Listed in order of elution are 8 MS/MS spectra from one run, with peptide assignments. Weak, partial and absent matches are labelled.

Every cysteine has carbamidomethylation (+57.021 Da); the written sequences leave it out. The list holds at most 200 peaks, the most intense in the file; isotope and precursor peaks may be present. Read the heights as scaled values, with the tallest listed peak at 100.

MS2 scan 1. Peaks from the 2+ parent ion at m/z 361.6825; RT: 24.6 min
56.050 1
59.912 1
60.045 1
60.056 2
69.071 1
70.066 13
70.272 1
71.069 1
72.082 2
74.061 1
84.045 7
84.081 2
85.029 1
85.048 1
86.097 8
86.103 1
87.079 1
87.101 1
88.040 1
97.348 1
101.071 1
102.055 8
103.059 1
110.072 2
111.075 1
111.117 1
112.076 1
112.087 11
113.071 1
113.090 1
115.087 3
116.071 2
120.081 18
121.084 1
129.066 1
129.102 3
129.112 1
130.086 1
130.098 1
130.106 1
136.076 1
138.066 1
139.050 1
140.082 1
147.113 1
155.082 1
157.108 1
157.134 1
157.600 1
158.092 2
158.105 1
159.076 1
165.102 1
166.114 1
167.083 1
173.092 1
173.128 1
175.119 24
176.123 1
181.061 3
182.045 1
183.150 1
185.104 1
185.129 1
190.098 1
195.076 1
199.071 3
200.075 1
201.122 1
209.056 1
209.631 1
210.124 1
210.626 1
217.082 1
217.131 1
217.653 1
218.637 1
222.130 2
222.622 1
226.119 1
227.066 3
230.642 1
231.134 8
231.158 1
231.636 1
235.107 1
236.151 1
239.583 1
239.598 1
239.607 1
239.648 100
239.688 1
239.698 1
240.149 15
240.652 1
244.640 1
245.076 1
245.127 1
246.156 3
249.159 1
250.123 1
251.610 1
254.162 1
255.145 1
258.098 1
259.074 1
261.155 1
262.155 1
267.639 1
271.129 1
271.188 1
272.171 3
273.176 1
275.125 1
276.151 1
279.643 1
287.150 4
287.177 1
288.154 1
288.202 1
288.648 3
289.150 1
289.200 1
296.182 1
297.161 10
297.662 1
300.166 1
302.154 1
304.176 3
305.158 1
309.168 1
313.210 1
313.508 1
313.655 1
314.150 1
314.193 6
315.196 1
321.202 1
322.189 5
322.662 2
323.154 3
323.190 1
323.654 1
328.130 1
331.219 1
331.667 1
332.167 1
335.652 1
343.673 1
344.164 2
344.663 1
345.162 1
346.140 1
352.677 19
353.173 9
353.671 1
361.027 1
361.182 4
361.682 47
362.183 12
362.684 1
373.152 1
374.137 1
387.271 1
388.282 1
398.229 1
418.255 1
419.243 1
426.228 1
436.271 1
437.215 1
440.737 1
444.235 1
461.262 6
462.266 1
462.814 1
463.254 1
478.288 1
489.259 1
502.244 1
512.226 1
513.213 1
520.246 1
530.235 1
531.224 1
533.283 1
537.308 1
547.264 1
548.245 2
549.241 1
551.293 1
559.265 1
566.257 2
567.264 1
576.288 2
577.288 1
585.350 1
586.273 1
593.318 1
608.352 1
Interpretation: no peptide assigned

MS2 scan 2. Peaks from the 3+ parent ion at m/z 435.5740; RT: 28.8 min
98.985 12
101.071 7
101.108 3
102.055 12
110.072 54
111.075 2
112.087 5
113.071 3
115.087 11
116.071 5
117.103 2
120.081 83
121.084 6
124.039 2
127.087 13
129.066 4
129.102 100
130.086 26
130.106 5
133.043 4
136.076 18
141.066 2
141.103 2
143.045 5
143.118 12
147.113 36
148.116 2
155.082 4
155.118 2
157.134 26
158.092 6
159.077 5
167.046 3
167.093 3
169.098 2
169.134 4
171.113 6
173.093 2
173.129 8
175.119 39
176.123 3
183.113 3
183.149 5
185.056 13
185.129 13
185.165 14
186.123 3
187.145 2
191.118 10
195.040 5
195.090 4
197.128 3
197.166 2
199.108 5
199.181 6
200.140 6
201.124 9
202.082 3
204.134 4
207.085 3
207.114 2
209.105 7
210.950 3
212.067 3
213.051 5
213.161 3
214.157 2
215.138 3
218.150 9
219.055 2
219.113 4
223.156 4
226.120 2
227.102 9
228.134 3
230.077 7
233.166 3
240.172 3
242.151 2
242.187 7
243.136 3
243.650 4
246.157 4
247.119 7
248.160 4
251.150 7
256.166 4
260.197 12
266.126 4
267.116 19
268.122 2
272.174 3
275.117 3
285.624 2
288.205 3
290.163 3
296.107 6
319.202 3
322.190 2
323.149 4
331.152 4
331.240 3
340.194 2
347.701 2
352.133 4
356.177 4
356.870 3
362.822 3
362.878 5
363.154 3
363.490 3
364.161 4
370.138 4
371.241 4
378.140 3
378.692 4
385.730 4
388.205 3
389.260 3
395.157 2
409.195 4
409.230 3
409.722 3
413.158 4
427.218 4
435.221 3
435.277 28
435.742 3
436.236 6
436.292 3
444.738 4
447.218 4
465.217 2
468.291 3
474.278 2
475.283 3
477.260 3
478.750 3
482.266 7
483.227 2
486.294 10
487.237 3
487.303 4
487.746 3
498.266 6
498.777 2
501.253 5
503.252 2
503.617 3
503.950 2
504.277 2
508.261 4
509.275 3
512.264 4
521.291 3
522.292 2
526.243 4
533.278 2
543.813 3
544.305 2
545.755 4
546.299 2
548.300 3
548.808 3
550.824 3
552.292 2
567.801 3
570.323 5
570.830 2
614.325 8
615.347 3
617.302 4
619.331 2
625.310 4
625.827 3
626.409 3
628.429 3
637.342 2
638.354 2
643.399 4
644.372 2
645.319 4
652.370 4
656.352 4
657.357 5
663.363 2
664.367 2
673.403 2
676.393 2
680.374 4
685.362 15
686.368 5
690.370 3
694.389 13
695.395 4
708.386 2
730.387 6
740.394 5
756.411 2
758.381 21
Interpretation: unassigned

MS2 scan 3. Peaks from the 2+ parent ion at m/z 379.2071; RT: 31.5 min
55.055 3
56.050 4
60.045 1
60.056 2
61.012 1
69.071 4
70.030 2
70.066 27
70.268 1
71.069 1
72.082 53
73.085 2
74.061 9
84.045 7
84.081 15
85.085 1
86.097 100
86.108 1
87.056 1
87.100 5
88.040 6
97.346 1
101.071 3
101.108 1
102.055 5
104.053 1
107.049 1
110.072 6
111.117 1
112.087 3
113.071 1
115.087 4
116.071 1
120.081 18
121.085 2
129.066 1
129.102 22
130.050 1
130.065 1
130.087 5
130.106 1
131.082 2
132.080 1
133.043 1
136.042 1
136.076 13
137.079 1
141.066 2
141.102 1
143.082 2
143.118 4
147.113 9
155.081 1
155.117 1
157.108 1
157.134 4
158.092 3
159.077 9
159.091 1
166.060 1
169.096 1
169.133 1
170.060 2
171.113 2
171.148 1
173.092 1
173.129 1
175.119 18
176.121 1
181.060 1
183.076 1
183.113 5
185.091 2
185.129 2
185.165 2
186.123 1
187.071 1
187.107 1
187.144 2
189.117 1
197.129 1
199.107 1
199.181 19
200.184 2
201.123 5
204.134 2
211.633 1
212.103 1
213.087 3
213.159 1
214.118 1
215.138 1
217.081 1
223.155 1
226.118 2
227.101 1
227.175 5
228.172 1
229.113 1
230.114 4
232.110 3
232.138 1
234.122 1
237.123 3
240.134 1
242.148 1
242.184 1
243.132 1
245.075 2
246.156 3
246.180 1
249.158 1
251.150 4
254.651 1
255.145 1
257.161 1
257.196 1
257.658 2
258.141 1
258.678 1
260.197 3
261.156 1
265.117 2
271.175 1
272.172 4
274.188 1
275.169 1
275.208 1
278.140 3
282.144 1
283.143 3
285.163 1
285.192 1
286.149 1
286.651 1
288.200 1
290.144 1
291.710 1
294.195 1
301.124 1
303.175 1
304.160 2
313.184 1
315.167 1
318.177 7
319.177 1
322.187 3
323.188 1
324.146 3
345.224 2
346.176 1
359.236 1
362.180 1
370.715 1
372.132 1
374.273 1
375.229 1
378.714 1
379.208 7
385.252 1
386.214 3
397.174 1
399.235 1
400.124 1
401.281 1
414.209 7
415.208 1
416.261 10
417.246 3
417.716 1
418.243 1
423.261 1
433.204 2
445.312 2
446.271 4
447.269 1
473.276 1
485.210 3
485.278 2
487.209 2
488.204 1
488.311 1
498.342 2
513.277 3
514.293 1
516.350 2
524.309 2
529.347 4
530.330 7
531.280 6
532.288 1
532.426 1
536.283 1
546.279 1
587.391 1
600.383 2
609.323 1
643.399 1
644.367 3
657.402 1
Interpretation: unassigned

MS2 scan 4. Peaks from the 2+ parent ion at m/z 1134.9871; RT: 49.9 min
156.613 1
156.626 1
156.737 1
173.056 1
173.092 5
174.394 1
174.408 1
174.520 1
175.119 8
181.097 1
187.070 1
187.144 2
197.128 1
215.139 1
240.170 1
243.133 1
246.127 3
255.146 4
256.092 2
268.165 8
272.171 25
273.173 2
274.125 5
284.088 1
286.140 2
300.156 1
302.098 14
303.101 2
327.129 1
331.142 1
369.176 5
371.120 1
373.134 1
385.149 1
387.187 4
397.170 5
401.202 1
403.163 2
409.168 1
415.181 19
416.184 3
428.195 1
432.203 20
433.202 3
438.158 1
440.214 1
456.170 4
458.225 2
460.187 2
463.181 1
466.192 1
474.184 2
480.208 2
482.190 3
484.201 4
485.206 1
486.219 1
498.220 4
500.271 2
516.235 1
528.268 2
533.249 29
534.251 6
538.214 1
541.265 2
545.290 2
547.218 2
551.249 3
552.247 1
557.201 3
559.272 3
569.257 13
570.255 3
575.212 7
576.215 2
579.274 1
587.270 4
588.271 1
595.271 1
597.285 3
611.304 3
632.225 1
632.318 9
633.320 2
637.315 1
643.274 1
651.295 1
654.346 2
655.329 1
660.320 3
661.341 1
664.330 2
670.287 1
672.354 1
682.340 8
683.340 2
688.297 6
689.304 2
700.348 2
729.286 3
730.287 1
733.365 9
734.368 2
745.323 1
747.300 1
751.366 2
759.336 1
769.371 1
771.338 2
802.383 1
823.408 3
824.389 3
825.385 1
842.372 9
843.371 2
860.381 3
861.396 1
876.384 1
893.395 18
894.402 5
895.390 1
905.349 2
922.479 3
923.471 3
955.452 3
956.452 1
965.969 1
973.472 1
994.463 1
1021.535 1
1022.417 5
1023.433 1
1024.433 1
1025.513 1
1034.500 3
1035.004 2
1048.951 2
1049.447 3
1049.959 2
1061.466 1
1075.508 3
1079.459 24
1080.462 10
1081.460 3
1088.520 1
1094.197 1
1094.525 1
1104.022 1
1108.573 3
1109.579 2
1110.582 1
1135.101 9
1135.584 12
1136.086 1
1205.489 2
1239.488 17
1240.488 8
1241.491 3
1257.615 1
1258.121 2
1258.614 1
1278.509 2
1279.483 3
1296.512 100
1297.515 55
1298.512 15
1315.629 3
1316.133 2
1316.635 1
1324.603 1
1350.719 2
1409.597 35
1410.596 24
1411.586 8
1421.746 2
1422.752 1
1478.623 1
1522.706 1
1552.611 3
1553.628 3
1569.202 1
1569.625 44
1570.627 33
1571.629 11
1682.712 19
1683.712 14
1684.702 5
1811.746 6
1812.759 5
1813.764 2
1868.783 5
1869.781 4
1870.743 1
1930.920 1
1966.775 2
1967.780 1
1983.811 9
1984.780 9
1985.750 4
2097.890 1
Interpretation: unassigned

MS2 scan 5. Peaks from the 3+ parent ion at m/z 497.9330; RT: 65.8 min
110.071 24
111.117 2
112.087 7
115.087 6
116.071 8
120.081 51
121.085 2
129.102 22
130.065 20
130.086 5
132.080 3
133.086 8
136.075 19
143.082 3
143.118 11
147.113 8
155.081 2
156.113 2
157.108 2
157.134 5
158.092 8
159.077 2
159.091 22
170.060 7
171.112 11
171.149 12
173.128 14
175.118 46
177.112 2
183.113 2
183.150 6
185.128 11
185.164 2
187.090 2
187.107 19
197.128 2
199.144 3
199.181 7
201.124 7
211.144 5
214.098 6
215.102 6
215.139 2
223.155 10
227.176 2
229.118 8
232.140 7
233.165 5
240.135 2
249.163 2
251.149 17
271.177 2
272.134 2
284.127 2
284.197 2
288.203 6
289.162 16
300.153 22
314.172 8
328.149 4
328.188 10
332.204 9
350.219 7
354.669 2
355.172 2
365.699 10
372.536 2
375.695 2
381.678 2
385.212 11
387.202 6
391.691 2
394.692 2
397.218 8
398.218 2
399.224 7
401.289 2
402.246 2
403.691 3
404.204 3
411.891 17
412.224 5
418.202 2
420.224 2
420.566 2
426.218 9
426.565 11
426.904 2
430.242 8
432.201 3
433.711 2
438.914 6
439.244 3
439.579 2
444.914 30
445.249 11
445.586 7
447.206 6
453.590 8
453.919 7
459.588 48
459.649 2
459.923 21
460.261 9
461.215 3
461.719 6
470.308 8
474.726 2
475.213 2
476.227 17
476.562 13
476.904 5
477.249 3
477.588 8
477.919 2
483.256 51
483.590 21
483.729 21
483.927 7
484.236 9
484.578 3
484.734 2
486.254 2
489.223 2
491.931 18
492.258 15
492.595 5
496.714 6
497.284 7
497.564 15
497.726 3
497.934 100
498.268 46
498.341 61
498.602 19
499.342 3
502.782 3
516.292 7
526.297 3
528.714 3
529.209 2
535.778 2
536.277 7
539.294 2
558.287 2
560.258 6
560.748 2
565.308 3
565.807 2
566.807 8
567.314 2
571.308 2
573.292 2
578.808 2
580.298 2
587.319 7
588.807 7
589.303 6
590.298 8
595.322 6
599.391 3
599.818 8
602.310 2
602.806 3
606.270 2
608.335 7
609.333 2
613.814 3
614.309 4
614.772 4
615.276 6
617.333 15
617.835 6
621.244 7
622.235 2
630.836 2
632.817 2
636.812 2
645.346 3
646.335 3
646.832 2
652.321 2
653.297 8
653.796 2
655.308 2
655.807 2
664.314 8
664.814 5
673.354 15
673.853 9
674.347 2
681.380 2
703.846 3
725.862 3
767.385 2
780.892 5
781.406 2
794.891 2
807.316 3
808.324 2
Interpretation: no reliable match

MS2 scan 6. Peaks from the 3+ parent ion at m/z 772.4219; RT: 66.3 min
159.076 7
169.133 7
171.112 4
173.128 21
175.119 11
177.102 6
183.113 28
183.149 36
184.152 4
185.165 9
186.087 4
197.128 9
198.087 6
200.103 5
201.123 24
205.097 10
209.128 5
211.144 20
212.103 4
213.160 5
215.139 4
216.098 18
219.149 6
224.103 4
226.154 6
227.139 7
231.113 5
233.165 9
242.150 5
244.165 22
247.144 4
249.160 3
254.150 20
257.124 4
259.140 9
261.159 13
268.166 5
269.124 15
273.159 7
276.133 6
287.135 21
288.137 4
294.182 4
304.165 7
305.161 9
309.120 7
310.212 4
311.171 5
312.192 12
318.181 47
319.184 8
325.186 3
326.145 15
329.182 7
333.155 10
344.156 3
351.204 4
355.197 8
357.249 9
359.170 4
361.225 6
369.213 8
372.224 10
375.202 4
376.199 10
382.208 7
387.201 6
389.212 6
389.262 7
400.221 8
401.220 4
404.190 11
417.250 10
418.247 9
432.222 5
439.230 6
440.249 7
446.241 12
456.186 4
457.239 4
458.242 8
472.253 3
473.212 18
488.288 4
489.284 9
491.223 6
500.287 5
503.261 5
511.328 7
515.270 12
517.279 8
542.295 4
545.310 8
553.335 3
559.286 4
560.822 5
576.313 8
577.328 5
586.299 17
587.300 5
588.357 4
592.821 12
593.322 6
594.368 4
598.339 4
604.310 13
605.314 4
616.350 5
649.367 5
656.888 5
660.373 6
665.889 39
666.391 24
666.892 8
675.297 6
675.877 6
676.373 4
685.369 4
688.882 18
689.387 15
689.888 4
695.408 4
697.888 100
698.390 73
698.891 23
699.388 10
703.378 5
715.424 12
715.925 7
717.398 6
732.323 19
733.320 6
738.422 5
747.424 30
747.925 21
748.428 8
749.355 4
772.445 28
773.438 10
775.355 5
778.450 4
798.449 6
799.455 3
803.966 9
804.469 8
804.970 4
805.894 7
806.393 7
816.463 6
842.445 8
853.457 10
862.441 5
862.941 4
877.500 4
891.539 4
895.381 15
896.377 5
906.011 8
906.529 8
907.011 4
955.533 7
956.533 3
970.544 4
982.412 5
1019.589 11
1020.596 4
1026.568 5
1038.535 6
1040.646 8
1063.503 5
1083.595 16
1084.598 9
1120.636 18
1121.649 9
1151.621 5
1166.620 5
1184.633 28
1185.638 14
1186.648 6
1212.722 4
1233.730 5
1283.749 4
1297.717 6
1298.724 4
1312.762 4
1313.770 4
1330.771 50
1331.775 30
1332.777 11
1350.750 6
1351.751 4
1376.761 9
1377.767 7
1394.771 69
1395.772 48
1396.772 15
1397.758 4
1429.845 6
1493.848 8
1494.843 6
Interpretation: no peptide assigned

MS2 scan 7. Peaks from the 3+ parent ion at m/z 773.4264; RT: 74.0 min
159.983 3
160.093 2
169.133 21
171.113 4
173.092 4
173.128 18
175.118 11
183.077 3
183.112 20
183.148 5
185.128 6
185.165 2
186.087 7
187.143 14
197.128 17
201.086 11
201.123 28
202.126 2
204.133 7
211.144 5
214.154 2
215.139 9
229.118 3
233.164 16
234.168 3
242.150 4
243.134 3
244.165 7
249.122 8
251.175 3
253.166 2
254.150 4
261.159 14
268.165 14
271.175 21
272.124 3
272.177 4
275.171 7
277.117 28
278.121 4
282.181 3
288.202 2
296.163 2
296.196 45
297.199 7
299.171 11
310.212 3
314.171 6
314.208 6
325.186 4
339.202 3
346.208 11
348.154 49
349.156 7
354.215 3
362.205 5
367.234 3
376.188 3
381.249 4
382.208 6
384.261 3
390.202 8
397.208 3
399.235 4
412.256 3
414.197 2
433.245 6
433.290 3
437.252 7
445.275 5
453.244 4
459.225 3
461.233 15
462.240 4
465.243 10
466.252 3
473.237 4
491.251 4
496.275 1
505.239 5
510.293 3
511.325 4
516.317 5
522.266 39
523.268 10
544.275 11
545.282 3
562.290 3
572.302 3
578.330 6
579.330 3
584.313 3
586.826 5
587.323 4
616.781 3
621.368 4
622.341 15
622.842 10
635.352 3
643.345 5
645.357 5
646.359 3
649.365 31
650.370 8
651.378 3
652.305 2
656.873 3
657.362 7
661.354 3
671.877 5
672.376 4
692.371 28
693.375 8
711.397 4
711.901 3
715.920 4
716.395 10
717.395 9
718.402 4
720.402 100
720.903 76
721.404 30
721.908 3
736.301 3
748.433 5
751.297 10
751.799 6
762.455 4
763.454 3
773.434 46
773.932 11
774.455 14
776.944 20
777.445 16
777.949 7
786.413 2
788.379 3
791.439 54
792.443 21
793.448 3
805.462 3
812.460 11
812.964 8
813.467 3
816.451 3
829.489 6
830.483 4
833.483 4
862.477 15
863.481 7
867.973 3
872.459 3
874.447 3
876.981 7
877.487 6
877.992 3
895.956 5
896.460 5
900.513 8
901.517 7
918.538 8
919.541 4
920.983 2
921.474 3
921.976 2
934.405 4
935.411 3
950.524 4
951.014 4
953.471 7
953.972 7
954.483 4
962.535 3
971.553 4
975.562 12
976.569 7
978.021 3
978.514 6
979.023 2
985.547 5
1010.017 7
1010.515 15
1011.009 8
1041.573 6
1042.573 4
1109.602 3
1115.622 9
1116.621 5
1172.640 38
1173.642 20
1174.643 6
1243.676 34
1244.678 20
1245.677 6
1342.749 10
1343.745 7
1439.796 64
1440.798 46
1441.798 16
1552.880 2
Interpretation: unidentified
Some peaks fit a peptide that may have been co-isolated: GAGIIDGSREEM[Oxidation]LAAIAEAVAAGK, charge 3, m/z 772.73; its peaks: 186.087 -> b3; 204.133 -> y2; 275.171 -> y3; 299.171 -> b4; 346.208 -> y4; 412.256 -> b5; 445.275 -> y5; 516.317 -> y6; 645.357 -> y7; 716.395 -> y8; 900.513 -> y10; 971.553 -> y11

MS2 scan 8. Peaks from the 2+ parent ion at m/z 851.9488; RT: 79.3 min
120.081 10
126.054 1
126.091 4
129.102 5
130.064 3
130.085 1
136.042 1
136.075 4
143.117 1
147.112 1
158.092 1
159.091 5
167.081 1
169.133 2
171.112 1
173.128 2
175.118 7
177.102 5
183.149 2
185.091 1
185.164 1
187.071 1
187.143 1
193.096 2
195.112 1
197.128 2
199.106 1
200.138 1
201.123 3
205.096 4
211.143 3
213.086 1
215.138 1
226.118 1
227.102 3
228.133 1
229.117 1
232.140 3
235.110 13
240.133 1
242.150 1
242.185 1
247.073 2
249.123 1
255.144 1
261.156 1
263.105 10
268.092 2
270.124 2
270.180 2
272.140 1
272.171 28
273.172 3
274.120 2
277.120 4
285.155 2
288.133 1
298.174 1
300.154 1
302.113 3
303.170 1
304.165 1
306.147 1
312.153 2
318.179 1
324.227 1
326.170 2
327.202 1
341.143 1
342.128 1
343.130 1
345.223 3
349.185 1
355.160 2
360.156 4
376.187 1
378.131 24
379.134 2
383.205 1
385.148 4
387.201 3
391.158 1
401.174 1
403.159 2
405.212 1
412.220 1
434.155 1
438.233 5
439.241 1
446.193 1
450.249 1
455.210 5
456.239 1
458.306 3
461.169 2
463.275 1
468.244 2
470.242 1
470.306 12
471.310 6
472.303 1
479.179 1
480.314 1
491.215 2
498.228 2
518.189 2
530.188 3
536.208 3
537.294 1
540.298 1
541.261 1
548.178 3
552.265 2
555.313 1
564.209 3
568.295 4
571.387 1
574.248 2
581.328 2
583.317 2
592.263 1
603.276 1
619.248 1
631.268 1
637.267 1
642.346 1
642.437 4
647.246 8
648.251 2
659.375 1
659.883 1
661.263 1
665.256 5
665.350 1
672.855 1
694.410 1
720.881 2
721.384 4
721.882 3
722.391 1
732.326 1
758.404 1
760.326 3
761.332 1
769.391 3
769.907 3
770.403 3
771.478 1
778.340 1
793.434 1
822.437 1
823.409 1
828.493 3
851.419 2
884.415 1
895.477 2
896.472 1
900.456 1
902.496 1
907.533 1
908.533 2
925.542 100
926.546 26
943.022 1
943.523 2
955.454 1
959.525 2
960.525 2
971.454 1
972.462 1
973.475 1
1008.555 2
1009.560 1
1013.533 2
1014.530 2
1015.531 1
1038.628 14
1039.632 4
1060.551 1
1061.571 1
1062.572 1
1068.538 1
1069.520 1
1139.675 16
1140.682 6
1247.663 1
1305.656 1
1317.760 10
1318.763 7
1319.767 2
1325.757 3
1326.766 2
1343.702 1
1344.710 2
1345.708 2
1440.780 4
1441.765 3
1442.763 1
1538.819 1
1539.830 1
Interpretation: unassigned

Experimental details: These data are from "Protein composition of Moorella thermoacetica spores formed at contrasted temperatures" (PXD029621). Sample origin: Moorella thermoacetica ATCC 39073. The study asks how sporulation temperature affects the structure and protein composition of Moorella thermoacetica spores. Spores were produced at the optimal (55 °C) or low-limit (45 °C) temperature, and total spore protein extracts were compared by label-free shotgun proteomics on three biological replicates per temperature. Experimental condition: strain: ATCC 39073; material: spores; treatment: sporulation at 55 °C; medium: meat liver agar; extract: total spore protein extract. The protease used was trypsin. Spectra were recorded on Exactive Plus using HCD fragmentation.